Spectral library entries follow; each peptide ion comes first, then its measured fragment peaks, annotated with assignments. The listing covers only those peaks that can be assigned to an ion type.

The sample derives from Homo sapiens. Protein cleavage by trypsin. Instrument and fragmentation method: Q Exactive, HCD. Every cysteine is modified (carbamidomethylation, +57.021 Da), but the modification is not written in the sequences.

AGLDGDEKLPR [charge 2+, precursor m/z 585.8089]
84.045 51 imm. E-H2O
84.081 79 imm. K-NH3
86.097 999 imm. L/I
101.071 87 a2+
102.055 76 imm. E
129.066 88 b2+
143.118 46 int GL-CO
171.113 53 int GL
175.119 224 y1+
201.123 67 int LD-CO
229.118 94 int LD
242.149 140 b3+
272.171 343 y2+
286.139 71 int GLD
357.176 125 b4+
385.255 133 y3+
407.724 243 y7++
465.238 333 y8++
513.350 111 y4+
521.780 220 y9++
550.290 255 y10++
576.804 131 precursor-H2O++
642.393 151 y5+
757.424 51 y6+
814.441 237 y7+
899.444 61 b9+
929.467 274 y8+
Match confidence: 0.99

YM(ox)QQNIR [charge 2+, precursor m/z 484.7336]
84.045 145 imm. Q-NH3
86.097 747 imm. L/I
87.056 109 imm. N
101.071 231 imm. Q
104.053 999 imm. M
136.076 789 imm. Y
175.119 322 y1+
247.107 143 b2-CH4SO+
311.107 164 b2+
371.204 72 y6-CH4SO++
402.245 75 y3+
403.203 127 y6++
452.735 354 precursor-CH4SO++
530.306 133 y4+
641.338 87 y5-NH3+
658.362 495 y5+
Match confidence: 0.99

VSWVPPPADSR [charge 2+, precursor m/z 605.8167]
159.091 419 imm. W
175.119 126 y1+
187.107 37 b2+
258.161 105 int WV-CO
262.151 166 y2+
274.120 56 int SW
286.153 35 int WV
321.663 61 y6++
355.175 478 b3-H2O+
370.190 377 y7++
373.186 258 b3+
444.260 99 a4+
454.246 38 b4-H2O+
472.255 62 b4+
478.230 40 int PPPAD
545.264 40 y5+
642.319 72 y6+
739.372 999 y7+
838.444 55 y8+
Match confidence: 0.99

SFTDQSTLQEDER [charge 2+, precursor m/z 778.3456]
120.081 167 imm. F
175.119 255 y1+
207.113 999 a2+
216.098 62 int QS
217.081 140 int TD
235.107 769 b2+
244.093 104 int DQ
304.161 488 y2+
318.144 80 b3-H2O+
327.130 77 int TDQ-H2O
336.154 213 b3+
345.140 166 int TDQ
419.186 202 y3+
433.172 104 b4-H2O+
451.182 127 b4+
548.231 332 y4+
561.230 106 b5-H2O+
579.245 112 b5+
652.290 87 y11-H2O++
652.788 90 y11-NH3++
659.258 68 y5-NH3+
676.288 541 y5+
769.340 227 precursor-H2O++
789.373 365 y6+
890.420 453 y7+
977.452 806 y8+
1088.486 148 y9-NH3+
1105.512 252 y9+
1220.537 324 y10+
1321.588 278 y11+
Match confidence: 0.99